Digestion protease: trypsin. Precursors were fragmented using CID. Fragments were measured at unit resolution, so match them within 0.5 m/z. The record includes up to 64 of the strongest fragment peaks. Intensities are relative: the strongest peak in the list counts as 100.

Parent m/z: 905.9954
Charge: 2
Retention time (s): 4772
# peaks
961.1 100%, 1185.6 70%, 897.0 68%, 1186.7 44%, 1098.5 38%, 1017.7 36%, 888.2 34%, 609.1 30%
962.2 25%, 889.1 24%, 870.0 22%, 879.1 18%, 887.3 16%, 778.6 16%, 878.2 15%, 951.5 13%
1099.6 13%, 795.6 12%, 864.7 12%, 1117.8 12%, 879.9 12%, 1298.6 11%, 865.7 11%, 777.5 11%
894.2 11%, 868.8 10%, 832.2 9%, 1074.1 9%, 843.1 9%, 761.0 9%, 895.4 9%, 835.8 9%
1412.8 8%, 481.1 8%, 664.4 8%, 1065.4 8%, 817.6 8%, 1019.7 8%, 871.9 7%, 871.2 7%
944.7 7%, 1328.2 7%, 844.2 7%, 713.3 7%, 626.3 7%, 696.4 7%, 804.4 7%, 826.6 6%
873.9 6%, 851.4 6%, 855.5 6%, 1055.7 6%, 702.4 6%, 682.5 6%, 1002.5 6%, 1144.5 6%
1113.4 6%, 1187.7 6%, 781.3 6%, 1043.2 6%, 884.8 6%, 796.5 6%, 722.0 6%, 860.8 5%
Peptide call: QQAANISPEVIQMLLR
Certainty: 90%
Modifications: none
Monoisotopic mass: 1809.9771 Da
Error: -0.5 ppm
Backbone bonds with an ion: 4 of 15
Observed mass: 1809.976 Da
Annotation: 609.1: b6-NH3 | 626.3: b6 | 696.4: b7-NH3 | 713.3: b7 | 855.5: y7-NH3 | 897.0: p-H2O^2 | 1098.5: y9 | 1099.6: y9 13C | 1185.6: y10 | 1186.7: y10 13C | 1298.6: y11 | 1412.8: y12